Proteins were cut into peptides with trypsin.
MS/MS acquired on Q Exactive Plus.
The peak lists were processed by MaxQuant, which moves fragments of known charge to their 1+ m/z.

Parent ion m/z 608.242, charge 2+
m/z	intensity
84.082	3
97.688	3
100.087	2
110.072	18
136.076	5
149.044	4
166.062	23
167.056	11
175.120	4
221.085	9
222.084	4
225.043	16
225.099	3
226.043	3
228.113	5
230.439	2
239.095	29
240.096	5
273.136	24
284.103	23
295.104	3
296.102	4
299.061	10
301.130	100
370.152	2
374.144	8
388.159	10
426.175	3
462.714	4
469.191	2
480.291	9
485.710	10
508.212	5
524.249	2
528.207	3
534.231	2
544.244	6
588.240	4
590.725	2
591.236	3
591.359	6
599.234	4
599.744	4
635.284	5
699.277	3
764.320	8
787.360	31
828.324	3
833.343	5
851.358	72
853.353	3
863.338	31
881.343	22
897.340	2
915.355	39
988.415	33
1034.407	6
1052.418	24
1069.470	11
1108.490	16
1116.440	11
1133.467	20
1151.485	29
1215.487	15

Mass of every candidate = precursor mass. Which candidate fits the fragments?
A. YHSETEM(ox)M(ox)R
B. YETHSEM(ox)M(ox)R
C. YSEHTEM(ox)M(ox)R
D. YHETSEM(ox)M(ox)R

A.

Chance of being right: 0.99
Peaks accounted for: 301.13 = b2+ | 851.36 = y7-CH4SO+ | 915.36 = y7+ | 988.42 = y8-CH4SO+ | 273.14 = a2+ | 1052.42 = y8+ | 110.07 = immonium H | 388.16 = b3+ | 374.14 = b6++ | 764.32 = y6-CH4SO+ | 1034.41 = y8-H2O+ | 635.28 = y5-CH4SO+ | 136.08 = immonium Y | 599.23 = parent-H2O++ | 175.12 = y1+ | 699.28 = y5+ | 828.32 = y6+ | 370.15 = b3-H2O+ | 534.23 = y4-CH4SO+ | 897.34 = y7-H2O+ | 469.19 = y3+